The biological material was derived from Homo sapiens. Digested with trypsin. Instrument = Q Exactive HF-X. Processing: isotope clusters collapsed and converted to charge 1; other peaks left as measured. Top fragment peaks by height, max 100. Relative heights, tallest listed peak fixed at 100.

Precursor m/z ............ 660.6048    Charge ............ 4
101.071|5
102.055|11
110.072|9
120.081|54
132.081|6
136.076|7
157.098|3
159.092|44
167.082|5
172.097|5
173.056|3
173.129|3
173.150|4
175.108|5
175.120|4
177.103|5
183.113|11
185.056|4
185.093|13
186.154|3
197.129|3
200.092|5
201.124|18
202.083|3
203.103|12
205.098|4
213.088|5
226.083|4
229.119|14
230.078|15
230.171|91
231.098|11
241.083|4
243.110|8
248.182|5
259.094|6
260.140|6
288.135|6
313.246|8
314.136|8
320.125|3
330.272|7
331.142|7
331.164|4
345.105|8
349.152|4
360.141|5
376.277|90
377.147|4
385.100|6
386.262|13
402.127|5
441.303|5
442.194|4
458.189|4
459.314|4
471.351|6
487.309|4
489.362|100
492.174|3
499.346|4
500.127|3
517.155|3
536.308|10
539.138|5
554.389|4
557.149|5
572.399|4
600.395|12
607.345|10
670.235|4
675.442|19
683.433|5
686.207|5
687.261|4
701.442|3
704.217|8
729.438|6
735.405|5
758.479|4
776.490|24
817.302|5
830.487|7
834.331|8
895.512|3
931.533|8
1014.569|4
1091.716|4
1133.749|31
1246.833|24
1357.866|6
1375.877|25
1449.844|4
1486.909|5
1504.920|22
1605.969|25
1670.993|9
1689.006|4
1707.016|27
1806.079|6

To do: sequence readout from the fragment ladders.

Since the precursor at m/z 660.6048 has charge 4+, its neutral mass is 2638.390 Da.

y series, read from the C-terminus, beginning at water plus a proton (19.018):
y1 376.277: +357.259 = K(+229.16)
y2 489.362: +113.085 = L/I
y3 675.442: +186.080 = W
y4 776.490: +101.048 = T
y5 1133.749: +357.259 = K(+229.16)
y6 1246.833: +113.084 = L/I
y7 1375.877: +129.044 = E
y8 1504.920: +129.043 = E
y9 1605.969: +101.049 = T
y10 1707.016: +101.047 = T
y11 1806.079: +99.063 = V
Subtracting the last y ion from MH+: 833.32 = a gap that this step does not resolve

With a proton (1.007) as the starting point, the b ladder from the N-terminus reads:
b2 229.119: +228.112 = tentatively D + L/I, or E + V, or M + P, order unknown
b4 458.189: +229.070 = tentatively D + N, order unknown
b ion 687.261: +229.072 = tentatively D + N, order unknown
b ion 834.331: +147.070 = F

Reading, N- to C-terminus: [gap 228.112][gap 229.070][gap 229.072]FVTTEELK[TMT6plex]TWLK[TMT6plex] (unresolved stretches are given as masses). Each L may be isoleucine.

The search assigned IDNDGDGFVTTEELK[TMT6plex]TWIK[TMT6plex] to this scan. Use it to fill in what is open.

228.112 Da is ID, whose residues add up to 228.111.
229.070 Da is ND, whose residues add up to 229.070.
229.072 Da is GDG, whose residues add up to 229.070.
Its calculated mass is 2638.390 Da, and the precursor gives 2638.390.

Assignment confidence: confident
Peak annotations: 102.055 (imm(E)), 120.081 (imm(F)), 159.092 (imm(W)), 173.056 (internal-DG), 175.108 (internal-TT-28), 177.103 (internal-GF-28), 185.093 (internal-TT-18), 201.124 (a2), 202.083 (internal-DN-28), 203.103 (internal-TT), 205.098 (internal-GF), 213.088 (internal-TE-18), 229.119 (b2), 230.078 (internal-DN), 230.171 (cleaved tag), 231.098 (internal-TE), 241.083 (internal-EE-18), 259.094 (internal-EE), 260.140 (internal-TW-28), 288.135 (internal-TW), 320.125 (internal-DGF), 345.105 (internal-DND), 360.141 (internal-TEE), 376.277 (y1), 377.147 (internal-GDGF), 402.127 (internal-DNDG), 441.303 (internal-K[TMT6plex]T-18), 458.189 (b4), 459.314 (internal-K[TMT6plex]T), 471.351 (y2-18), 489.362 (y2), 554.389 (internal-LK[TMT6plex]T-18), 572.399 (internal-LK[TMT6plex]T), 600.395 (internal-ELK[TMT6plex]), 670.235 (b7-17), 675.442 (y3), 687.261 (b7), 701.442 (internal-ELK[TMT6plex]T), 729.438 (internal-EELK[TMT6plex]), 758.479 (y4-18), 776.490 (y4), 817.302 (b8-17), 834.331 (b8), 1133.749 (y5), 1246.833 (y6), 1357.866 (y7-18), 1375.877 (y7), 1486.909 (y8-18), 1504.920 (y8), 1605.969 (y9), 1689.006 (y10-18), 1707.016 (y10), 1806.079 (y11)